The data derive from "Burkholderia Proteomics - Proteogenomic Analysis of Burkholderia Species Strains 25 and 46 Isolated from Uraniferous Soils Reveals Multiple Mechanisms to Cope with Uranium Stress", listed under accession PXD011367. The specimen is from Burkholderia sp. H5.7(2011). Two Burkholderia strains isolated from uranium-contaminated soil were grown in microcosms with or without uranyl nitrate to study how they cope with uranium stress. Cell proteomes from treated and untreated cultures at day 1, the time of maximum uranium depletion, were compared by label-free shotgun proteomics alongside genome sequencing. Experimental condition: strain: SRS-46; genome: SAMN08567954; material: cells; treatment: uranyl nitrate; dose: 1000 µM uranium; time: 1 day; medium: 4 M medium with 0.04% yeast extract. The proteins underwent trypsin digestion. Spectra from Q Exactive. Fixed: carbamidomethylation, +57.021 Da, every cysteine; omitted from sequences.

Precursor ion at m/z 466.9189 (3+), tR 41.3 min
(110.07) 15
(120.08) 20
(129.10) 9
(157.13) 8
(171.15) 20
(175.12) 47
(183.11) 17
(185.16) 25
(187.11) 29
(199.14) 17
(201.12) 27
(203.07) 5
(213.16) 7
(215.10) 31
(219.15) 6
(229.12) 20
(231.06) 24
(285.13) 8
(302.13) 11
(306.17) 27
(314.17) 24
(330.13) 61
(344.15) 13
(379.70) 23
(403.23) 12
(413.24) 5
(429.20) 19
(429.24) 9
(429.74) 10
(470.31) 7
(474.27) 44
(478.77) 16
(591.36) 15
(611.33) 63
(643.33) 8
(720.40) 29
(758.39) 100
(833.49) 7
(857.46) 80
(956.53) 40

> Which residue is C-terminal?
R = arginine.

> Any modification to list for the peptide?
Nope.

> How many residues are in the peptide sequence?
It contains 12 residues.

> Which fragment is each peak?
[(175.12, "y1+ +R"), (403.23, "y3+ +LD"), (474.27, "y4+ +A"), (611.33, "y5+ +H"), (306.17, "y5++"), (758.39, "y6+ +F"), (379.70, "y6++"), (857.46, "y7+ +V"), (956.53, "y8+ +V"), (478.77, "y8++"), (643.33, "y11++ +DDV"), (229.12, "b2+ +ID"), (344.15, "b3+ +D"), (201.12, "a2+"), (171.15, "internal VV-CO"), (187.11, "internal DV-CO"), (199.14, "internal VV"), (203.07, "internal DD-CO"), (215.10, "internal DV"), (231.06, "internal DD"), (285.13, "internal FH"), (314.17, "internal DVV"), (330.13, "internal DDV"), (413.24, "internal DVVV"), (429.20, "internal DDVV"), (110.07, "immonium H"), (120.08, "immonium F")]

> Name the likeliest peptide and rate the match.
  IDDVVVFHALDR | 99%

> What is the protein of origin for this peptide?
Chaperone protein ClpB (clpB, A0AAE8T104, Burkholderia cepacia), residues 762 to 773; the same sequence is also encoded elsewhere (other genes: 1).

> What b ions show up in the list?
b2 and b3.

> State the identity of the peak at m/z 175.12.
The peak at m/z 175.12 comes from y1+, that is, the last residue (R), charge 1+.